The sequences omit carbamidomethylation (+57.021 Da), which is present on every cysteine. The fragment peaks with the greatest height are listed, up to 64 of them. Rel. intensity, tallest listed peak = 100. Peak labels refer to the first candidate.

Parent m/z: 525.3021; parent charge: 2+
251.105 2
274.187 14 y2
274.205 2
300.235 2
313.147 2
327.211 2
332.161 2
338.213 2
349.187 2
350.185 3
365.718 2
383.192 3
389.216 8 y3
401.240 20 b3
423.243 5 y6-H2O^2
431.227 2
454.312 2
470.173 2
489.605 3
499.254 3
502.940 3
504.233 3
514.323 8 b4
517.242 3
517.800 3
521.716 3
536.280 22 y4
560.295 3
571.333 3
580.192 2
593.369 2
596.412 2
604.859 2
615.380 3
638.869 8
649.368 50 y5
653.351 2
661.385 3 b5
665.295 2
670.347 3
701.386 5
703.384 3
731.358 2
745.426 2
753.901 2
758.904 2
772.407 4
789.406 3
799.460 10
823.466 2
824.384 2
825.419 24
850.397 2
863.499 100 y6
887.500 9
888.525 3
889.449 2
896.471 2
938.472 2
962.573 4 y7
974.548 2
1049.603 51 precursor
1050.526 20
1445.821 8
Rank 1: SVK(hib)IFDVR
P(correct): 0.90
Modified residues: hydroxyisobutyrylation on K3
Theoretical neutral mass: 1048.5917 Da
Precursor mass error: -1.9 ppm
Intensity explained: 59%
Bonds covered: 6 of 7
Organism: Mus musculus
Residues the ladder does not order: V7-R8

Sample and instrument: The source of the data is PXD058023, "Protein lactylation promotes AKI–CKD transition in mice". The sample analysed here came from Mus musculus. Experimental condition: material: kidney. Digestion: trypsin. Instrument | timsTOF Pro. Note that fragments of known charge are reported as if singly charged.